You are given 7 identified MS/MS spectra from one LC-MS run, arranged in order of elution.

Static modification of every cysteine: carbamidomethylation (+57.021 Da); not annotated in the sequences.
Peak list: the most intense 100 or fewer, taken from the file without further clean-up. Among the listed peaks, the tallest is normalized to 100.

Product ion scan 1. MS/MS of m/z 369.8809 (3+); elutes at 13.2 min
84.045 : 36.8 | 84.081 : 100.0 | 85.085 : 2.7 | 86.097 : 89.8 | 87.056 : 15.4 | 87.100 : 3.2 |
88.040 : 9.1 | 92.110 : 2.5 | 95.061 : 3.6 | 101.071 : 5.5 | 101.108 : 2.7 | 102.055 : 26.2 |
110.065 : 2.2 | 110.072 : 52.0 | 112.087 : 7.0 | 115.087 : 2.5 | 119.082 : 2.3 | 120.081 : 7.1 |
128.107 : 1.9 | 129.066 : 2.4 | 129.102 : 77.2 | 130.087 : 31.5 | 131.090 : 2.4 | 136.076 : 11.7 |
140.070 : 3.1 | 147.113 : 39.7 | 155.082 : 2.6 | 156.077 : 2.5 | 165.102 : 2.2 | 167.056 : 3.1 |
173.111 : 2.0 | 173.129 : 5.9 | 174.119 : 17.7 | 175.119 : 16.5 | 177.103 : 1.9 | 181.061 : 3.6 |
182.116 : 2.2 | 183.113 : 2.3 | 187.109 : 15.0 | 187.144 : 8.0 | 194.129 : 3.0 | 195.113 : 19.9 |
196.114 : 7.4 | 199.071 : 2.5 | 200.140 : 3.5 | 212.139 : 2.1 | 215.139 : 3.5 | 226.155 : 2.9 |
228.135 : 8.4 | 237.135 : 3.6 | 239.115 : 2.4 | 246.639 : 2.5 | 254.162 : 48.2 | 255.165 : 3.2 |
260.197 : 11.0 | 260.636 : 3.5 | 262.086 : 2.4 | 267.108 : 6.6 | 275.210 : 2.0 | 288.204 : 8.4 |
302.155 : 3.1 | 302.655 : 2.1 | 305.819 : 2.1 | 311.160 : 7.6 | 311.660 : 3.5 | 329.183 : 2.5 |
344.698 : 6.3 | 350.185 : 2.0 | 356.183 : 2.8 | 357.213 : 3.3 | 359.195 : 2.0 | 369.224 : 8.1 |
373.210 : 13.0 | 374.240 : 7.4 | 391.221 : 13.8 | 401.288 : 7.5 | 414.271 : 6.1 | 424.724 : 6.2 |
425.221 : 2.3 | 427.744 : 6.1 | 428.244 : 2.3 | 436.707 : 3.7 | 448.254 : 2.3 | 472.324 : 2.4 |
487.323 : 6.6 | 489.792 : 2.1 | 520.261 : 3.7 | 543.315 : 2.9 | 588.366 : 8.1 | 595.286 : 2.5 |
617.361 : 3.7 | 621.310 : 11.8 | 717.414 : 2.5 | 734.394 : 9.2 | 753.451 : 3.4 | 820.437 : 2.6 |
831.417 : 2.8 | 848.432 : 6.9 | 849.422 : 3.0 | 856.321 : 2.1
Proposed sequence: RPHETLNLK
Confidence: 0.99
Alternative assignments: none found
Precursor mass error: +1.1 ppm
Measured neutral mass: 1106.621 Da
Peak labels: 84.045 -> E-H2O immonium; 84.081 -> K-NH3 immonium; 85.085 -> K-NH3 immonium iso1; 86.097 -> L/I immonium; 87.056 -> N immonium; 87.100 -> L/I immonium iso1; 101.108 -> K immonium; 102.055 -> E immonium; 110.072 -> H immonium; 112.087 -> R-NH3 immonium; 129.102 -> y1-H2O; 130.087 -> y1-NH3; 131.090 -> y1-NH3 iso1; 147.113 -> y1; 187.109 -> b3-H2O^2; 187.144 -> int. TL-CO; 200.140 -> int. LN-CO; 215.139 -> int. TL; 228.135 -> int. LN; 237.135 -> b2-NH3; 239.115 -> int. HE-CO; 254.162 -> b2; 255.165 -> b2 iso1; 260.197 -> y2; 260.636 -> b4^2; 267.108 -> int. HE; 302.155 -> b5-H2O^2; 302.655 -> b5-H2O^2 iso1; 311.160 -> b5^2; 311.660 -> b5^2 iso1; 329.183 -> int. TLN; 357.213 -> y3-NH3; 373.210 -> b3-H2O; 374.240 -> y3; 391.221 -> b3; 424.724 -> b7^2; 427.744 -> y7^2; 428.244 -> y7^2 iso1; 487.323 -> y4; 520.261 -> b4; 588.366 -> y5; 621.310 -> b5; 717.414 -> y6; 734.394 -> b6; 820.437 -> a7; 831.417 -> b7-NH3; 848.432 -> b7

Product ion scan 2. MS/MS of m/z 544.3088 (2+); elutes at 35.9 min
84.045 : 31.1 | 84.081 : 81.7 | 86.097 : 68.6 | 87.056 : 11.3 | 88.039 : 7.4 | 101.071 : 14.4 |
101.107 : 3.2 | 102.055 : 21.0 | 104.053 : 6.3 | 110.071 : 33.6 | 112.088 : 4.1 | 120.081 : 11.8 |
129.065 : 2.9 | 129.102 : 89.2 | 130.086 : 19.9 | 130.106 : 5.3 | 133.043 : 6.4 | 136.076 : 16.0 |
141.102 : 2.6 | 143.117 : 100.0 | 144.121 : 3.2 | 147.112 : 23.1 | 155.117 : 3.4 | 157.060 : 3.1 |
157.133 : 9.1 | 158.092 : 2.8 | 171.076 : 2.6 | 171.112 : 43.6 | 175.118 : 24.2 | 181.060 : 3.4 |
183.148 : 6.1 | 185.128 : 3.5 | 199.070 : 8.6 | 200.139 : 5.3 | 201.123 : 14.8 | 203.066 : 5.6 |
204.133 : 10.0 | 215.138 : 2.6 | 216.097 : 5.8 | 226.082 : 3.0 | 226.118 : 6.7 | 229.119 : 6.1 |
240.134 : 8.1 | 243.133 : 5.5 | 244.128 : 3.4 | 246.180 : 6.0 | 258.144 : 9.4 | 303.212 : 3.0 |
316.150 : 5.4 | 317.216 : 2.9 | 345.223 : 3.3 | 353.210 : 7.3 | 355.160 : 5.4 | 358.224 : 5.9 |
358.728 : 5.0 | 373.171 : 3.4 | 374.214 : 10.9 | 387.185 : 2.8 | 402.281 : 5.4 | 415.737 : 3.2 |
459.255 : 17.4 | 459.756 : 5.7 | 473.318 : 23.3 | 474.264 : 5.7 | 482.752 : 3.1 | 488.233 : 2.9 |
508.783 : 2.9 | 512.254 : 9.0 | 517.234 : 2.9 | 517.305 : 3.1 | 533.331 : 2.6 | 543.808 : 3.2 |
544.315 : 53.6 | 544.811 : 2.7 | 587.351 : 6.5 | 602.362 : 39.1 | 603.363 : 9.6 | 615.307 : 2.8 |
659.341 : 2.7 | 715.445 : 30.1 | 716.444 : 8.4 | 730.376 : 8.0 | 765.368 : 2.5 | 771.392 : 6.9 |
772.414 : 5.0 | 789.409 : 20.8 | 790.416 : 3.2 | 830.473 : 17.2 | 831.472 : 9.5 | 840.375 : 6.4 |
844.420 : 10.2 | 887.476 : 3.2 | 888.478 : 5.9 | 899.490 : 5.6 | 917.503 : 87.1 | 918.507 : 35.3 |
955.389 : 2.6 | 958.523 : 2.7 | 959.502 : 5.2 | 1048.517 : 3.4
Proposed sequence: AVSDLEAVRK
Confidence: 0.99
Alternative assignments: none found
Precursor mass error: -0.3 ppm
From protein: Endoplasmic reticulum transmembrane protein (MEDL_29477, A0A8S3S1G2)
Measured neutral mass: 1086.603 Da
Peak labels: 84.045 -> E-H2O immonium; 84.081 -> K-NH3 immonium; 86.097 -> L/I immonium; 88.039 -> D immonium; 101.107 -> K immonium; 102.055 -> E immonium; 112.088 -> R-NH3 immonium; 129.102 -> y1-H2O; 130.086 -> y1-NH3; 130.106 -> y1-H2O iso1; 143.117 -> a2; 144.121 -> a2 iso1; 147.112 -> y1; 171.112 -> b2; 201.123 -> int. DL-CO; 203.066 -> int. SD; 215.138 -> int. LE-CO; 229.119 -> int. DL; 240.134 -> b3-H2O; 243.133 -> int. LE; 258.144 -> b3; 303.212 -> y2; 316.150 -> int. SDL; 355.160 -> b4-H2O; 358.224 -> y6^2; 358.728 -> y6^2 iso1; 373.171 -> b4; 402.281 -> y3; 415.737 -> y7^2; 459.255 -> y8^2; 459.756 -> y8^2 iso1; 473.318 -> y4; 602.362 -> y5; 603.363 -> y5 iso1; 715.445 -> y6; 716.444 -> y6 iso1; 830.473 -> y7; 831.472 -> y7 iso1; 899.490 -> y8-H2O; 917.503 -> y8; 918.507 -> y8 iso1

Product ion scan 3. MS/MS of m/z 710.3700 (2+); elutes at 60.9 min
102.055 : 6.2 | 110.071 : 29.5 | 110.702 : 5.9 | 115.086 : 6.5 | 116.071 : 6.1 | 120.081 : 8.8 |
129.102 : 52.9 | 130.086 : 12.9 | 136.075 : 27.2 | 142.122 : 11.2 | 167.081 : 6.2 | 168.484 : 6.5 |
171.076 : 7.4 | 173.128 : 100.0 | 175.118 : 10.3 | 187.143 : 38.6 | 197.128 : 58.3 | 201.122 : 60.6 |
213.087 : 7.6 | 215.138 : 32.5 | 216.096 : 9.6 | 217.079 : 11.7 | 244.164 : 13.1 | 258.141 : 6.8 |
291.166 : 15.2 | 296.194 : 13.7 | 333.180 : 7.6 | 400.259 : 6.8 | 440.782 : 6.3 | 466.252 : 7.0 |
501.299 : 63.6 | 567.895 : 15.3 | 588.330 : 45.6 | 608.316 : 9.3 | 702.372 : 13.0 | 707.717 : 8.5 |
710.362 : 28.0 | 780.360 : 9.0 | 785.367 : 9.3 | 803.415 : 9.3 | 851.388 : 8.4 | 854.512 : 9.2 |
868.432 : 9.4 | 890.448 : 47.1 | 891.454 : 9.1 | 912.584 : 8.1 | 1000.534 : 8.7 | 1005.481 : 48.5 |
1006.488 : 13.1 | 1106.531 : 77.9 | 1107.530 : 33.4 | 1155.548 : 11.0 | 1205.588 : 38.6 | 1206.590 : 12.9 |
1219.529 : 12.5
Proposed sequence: ITVTDSTNSPLSGK
Confidence: 0.99
Alternative assignments: none found
Precursor mass error: +0.1 ppm
Measured neutral mass: 1418.725 Da
Peak labels: 129.102 -> y1-H2O; 130.086 -> y1-NH3; 173.128 -> int. TV-CO; 187.143 -> a2; 197.128 -> b2-H2O; 201.122 -> int. TV; 215.138 -> b2; 216.096 -> int. TN; 217.079 -> int. TD; 258.141 -> int. LSG; 291.166 -> y3; 296.194 -> b3-H2O; 501.299 -> y5; 588.330 -> y6; 702.372 -> y7; 710.362 -> parent^2; 803.415 -> y8; 890.448 -> y9; 891.454 -> y9 iso1; 1005.481 -> y10; 1006.488 -> y10 iso1; 1106.531 -> y11; 1107.530 -> y11 iso1; 1205.588 -> y12; 1206.590 -> y12 iso1

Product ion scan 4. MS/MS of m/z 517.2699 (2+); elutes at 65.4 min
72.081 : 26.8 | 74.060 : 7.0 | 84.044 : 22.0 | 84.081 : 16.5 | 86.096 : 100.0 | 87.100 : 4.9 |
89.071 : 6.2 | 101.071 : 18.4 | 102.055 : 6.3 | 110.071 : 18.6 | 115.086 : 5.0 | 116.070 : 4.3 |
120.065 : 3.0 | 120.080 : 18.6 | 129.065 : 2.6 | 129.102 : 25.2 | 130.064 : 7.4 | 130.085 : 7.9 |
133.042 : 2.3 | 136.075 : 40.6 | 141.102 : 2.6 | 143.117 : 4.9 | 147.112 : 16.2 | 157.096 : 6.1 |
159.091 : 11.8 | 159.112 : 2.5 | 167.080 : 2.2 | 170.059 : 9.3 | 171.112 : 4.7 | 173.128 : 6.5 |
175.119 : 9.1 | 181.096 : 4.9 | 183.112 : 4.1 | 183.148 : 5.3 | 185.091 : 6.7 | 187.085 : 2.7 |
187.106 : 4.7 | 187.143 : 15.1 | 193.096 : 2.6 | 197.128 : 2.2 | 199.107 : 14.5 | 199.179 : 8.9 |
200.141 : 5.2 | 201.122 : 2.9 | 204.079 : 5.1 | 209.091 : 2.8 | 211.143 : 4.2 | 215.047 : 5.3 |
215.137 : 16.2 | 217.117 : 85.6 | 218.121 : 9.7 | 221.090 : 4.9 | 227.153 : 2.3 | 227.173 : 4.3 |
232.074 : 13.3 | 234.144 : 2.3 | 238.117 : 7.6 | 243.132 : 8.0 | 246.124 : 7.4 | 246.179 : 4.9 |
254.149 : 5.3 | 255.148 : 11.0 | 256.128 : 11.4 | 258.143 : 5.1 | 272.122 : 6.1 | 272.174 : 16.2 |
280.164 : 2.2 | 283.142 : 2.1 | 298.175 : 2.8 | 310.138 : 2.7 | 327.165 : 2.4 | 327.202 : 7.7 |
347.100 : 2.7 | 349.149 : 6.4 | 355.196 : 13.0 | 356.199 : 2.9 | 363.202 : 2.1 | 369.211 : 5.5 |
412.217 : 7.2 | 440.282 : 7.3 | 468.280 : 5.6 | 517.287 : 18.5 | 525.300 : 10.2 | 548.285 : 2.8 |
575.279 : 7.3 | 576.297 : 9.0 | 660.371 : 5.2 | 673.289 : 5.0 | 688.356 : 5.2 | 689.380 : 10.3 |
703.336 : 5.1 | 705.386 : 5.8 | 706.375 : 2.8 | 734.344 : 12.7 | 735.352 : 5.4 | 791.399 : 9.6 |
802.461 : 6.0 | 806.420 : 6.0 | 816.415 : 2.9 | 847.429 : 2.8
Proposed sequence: ACIIGLDGSK
Confidence: 0.99
Alternative assignments: none found
Precursor mass error: -2.1 ppm
From protein: Profilin (MEDL_16690, A0A8S3R2W4)
Measured neutral mass: 1032.525 Da
Peak labels: 84.081 -> K-NH3 immonium; 86.096 -> L/I immonium; 87.100 -> L/I immonium iso1; 129.102 -> y1-H2O; 130.085 -> y1-NH3; 133.042 -> C(cam) immonium; 147.112 -> y1; 204.079 -> a2; 217.117 -> y2-NH3; 218.121 -> y2-NH3 iso1; 232.074 -> b2; 234.144 -> y2; 576.297 -> y6; 689.380 -> y7; 802.461 -> y8

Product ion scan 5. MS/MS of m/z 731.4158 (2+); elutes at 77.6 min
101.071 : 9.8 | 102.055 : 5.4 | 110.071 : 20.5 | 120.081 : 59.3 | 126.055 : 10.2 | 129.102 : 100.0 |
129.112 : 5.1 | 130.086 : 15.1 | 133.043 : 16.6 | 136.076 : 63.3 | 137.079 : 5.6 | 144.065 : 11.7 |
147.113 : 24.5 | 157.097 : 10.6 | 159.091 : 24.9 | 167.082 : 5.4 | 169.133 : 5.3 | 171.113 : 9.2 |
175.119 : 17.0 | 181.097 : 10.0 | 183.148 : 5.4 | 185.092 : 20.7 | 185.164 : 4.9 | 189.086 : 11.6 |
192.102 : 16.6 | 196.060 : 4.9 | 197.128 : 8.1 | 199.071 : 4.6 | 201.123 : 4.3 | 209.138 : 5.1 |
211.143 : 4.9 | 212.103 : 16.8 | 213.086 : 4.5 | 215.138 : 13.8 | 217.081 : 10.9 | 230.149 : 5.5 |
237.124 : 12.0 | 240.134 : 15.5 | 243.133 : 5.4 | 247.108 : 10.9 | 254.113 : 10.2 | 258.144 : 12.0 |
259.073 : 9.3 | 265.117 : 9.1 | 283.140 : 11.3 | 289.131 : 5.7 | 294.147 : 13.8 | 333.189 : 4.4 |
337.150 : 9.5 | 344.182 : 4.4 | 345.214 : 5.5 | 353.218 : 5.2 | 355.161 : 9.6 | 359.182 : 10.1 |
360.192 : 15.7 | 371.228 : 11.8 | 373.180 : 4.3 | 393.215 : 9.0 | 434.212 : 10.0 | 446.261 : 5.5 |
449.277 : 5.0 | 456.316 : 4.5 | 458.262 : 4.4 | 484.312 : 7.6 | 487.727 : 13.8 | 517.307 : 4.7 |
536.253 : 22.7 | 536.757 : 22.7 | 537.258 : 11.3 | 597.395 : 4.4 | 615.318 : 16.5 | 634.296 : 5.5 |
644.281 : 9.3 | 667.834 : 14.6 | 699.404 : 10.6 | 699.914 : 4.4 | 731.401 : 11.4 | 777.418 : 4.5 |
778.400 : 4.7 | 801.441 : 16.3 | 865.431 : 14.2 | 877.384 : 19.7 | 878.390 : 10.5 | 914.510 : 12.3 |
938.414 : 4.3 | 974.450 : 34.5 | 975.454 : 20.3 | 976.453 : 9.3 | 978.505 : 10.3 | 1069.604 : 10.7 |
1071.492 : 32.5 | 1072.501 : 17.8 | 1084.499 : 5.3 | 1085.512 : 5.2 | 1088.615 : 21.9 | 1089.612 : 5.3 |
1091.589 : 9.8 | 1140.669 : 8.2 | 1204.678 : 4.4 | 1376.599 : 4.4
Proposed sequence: KELLITEIEVM[Oxidation]K
Confidence: 0.90
Alternative assignments: none found
Precursor mass error: +0.7 ppm
Measured neutral mass: 1460.817 Da
Peak labels: 102.055 -> E immonium; 129.102 -> y1-H2O; 130.086 -> y1-NH3; 147.113 -> y1; 230.149 -> a2; 240.134 -> b2-H2O; 258.144 -> b2; 294.147 -> y2; 353.218 -> b3-H2O; 371.228 -> b3; 393.215 -> y3; 456.316 -> a4; 458.262 -> y4-CH4SO; 484.312 -> b4; 597.395 -> b5; 865.431 -> y7; 914.510 -> y8-CH4SO; 978.505 -> y8; 1069.604 -> b9; 1091.589 -> y9; 1204.678 -> y10

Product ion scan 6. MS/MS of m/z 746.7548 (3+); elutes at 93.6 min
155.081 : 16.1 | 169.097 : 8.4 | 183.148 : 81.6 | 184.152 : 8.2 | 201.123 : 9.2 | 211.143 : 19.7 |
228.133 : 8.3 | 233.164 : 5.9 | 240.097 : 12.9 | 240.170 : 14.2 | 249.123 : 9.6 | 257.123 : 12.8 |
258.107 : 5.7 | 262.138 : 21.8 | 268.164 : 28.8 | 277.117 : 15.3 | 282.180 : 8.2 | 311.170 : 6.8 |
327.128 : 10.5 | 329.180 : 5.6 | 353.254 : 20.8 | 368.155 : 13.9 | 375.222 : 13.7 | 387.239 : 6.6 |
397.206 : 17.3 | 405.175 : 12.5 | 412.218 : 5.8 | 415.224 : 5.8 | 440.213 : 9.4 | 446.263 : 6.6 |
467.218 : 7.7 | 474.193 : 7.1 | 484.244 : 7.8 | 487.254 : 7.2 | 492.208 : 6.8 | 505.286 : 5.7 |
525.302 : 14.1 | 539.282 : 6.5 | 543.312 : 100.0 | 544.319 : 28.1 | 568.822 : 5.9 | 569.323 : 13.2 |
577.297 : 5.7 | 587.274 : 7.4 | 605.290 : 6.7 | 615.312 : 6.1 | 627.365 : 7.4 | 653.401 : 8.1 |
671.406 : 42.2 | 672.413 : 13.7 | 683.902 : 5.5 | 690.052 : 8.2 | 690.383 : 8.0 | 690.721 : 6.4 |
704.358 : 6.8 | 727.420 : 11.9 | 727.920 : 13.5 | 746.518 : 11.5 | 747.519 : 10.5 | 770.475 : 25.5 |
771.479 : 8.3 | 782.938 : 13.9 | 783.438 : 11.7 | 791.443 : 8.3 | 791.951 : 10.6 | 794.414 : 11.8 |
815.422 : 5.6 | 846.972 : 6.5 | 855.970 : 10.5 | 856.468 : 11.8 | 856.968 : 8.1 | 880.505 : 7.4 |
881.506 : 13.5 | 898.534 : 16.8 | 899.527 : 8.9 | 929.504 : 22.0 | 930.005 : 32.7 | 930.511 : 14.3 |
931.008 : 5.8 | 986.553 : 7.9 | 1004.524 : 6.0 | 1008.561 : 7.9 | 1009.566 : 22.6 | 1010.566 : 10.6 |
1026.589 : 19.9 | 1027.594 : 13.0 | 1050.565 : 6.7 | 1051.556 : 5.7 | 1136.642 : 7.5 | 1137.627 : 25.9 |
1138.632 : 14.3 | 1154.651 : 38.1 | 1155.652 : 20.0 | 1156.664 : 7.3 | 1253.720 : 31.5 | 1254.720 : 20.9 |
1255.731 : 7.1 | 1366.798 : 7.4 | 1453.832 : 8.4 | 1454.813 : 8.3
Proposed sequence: LGPIFEQSLVQQQVKPALDK
Confidence: 0.99
Alternative assignments: none found
Precursor mass error: +0.3 ppm
From protein: PPP2R1 (MEDL_18383, A0A8S3R522)
Measured neutral mass: 2237.243 Da
Peak labels: 155.081 -> int. GP; 169.097 -> int. PA; 183.148 -> int. PI-CO; 184.152 -> int. PI-CO iso1; 201.123 -> int. SL; 211.143 -> int. PI; 228.133 -> int. VQ; 240.097 -> int. EQ-H2O; 240.170 -> a3; 249.123 -> int. FE-CO; 257.123 -> int. QQ; 258.107 -> int. EQ; 262.138 -> y2; 268.164 -> b3; 277.117 -> int. FE; 282.180 -> int. PAL; 311.170 -> int. QSL-H2O; 329.180 -> int. QSL; 375.222 -> y3; 397.206 -> int. PALD; 405.175 -> int. FEQ; 446.263 -> y4; 487.254 -> int. PIFE; 492.208 -> int. FEQS; 505.286 -> y9-NH3^2; 525.302 -> y5-H2O; 543.312 -> y5; 544.319 -> y5 iso1; 568.822 -> y10-H2O^2; 615.312 -> int. PIFEQ; 627.365 -> y11^2; 653.401 -> y6-H2O; 671.406 -> y6; 672.413 -> y6 iso1; 683.902 -> y12^2; 690.052 -> y18^3; 690.383 -> y18^3 iso1; 690.721 -> y18^3 iso2; 727.420 -> y13^2; 727.920 -> y13^2 iso1; 770.475 -> y7; 771.479 -> y7 iso1; 782.938 -> y14-NH3^2; 783.438 -> y14-NH3^2 iso1; 791.443 -> y14^2; 791.951 -> y14^2 iso1; 846.972 -> y15-H2O^2; 855.970 -> y15^2; 856.468 -> y15^2 iso1; 856.968 -> y15^2 iso2; 881.506 -> y8-NH3; 898.534 -> y8; 929.504 -> y16^2; 930.005 -> y16^2 iso1; 930.511 -> y16^2 iso2; 931.008 -> y16^2 iso3; 1009.566 -> y9-NH3; 1010.566 -> y9-NH3 iso1; 1026.589 -> y9; 1027.594 -> y9 iso1; 1136.642 -> y10-H2O; 1137.627 -> y10-NH3; 1138.632 -> y10-NH3 iso1; 1154.651 -> y10; 1155.652 -> y10 iso1; 1156.664 -> y10 iso2; 1253.720 -> y11; 1254.720 -> y11 iso1; 1255.731 -> y11 iso2; 1366.798 -> y12; 1453.832 -> y13

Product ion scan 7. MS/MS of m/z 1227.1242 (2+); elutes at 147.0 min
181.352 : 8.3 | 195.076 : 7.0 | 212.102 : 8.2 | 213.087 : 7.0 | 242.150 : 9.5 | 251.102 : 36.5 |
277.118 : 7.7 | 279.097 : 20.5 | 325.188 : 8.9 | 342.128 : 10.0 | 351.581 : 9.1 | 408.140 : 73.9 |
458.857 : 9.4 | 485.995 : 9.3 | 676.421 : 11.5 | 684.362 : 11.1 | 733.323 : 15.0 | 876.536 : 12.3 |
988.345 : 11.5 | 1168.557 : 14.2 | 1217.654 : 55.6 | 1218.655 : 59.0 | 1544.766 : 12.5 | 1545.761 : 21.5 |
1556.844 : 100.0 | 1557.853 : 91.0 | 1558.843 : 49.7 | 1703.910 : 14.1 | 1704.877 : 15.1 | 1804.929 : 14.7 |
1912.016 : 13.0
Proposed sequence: DYEIQTFPLEPEDSILTTTLK
Confidence: 0.90
Alternative assignments: none found
Precursor mass error: +3.2 ppm
Measured neutral mass: 2452.234 Da
Peak labels: 242.150 -> int. IQ; 251.102 -> a2; 279.097 -> b2; 342.128 -> int. PED; 408.140 -> b3; 676.421 -> y6; 876.536 -> y8; 1217.654 -> y11; 1218.655 -> y11 iso1; 1556.844 -> y14; 1557.853 -> y14 iso1; 1558.843 -> y14 iso2; 1703.910 -> y15; 1804.929 -> y16

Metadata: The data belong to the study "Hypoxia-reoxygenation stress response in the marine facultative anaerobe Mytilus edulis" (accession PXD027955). Taxon: Mytilus edulis. The study tests how isolated mitochondria of the blue mussel respond to acute hypoxia-reoxygenation stress (10 min anoxia then 15 min reoxygenation) compared with normoxic controls. Enriched mitochondrial phosphoproteins were analysed by label-free LC-MS/MS in five biological replicates per condition. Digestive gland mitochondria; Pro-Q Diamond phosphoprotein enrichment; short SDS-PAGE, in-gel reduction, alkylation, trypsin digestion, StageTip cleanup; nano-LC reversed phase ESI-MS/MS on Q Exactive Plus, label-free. Recorded for this sample: material: digestive gland mitochondria; extract: phosphoprotein enrichment; treatment: normoxic control. Enzymatic digestion was performed using trypsin.